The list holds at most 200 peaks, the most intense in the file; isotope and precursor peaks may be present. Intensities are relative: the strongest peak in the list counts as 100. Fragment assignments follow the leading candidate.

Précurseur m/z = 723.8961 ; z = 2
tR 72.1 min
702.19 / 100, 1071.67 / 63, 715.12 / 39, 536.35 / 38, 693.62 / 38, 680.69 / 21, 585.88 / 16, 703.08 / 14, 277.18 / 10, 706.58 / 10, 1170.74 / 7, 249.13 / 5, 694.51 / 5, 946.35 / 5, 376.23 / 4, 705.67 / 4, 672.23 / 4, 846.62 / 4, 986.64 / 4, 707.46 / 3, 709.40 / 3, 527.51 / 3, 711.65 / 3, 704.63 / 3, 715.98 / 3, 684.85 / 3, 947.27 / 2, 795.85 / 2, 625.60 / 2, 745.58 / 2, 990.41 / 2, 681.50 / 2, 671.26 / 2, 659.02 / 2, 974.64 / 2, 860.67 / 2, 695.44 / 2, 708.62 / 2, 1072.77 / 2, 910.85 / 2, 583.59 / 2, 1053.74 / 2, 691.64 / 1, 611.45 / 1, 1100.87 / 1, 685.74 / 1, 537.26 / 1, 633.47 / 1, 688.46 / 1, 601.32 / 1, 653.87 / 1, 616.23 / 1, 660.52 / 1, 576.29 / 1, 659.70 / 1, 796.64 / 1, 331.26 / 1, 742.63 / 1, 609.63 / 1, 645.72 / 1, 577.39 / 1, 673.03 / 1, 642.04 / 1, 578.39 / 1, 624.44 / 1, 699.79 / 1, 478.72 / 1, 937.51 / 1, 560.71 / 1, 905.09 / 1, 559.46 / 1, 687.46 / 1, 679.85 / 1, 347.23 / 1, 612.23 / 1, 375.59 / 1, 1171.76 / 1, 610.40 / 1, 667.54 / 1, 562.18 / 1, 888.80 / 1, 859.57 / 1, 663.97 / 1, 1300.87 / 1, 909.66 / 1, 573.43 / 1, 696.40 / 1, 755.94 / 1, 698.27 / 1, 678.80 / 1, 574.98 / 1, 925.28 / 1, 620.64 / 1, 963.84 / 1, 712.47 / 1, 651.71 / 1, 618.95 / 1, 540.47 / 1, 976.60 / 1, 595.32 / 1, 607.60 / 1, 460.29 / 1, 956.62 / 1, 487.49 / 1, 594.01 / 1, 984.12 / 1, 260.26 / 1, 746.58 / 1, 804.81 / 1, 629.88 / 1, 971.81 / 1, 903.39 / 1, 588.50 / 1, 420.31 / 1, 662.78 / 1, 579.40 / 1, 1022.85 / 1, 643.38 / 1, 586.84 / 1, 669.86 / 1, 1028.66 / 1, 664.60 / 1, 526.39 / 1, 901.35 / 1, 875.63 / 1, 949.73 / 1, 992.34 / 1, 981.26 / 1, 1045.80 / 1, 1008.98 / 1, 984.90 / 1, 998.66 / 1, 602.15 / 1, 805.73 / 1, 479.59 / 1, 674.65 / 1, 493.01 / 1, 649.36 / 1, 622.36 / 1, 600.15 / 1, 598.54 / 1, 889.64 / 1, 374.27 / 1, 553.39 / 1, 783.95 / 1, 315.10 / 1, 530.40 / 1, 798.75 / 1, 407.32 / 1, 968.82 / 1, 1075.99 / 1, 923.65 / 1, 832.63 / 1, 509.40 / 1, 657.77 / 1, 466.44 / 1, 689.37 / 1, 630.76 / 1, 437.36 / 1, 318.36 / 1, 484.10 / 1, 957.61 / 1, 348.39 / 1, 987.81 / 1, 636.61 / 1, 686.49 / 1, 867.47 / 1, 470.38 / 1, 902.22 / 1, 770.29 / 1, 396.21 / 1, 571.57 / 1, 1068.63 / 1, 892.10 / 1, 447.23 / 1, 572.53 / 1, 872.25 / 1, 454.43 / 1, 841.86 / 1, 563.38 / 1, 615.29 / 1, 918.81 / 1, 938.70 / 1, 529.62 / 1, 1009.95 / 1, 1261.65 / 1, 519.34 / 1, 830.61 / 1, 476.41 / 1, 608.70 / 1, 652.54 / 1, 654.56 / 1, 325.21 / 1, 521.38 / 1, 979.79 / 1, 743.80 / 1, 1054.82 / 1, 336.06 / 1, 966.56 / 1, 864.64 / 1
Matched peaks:
745.58 → y7
846.62 → y8
1071.67 → y10
536.35 → y10(2+)
1170.74 → y11
585.88 → y11(2+)
277.18 → b2
376.23 → b3
527.51 → y10-H2O(2+)
249.13 → a2
715.12 → parent-H2O(2+)
746.58 → y7 iso1
1072.77 → y10 iso1
1171.76 → y11 iso1
Match: IYVPQTGEVIAEK
Confidence in the match: 99%
Mods: none
Formula: C66H107N15O21
Theoretical neutral mass: 1445.7766 Da
Mass error: +0.7 ppm
Intensity explained: 35%
Cleavages seen: 4 of 12
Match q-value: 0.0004
Species: Bacillus subtilis

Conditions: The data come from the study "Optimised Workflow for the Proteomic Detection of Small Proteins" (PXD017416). The biological material was derived from Bacillus subtilis subsp. subtilis str. 168. Proteins were cut into peptides with trypsin. Precursor fragmentation: CID. Fragment tolerance: 0.5 m/z.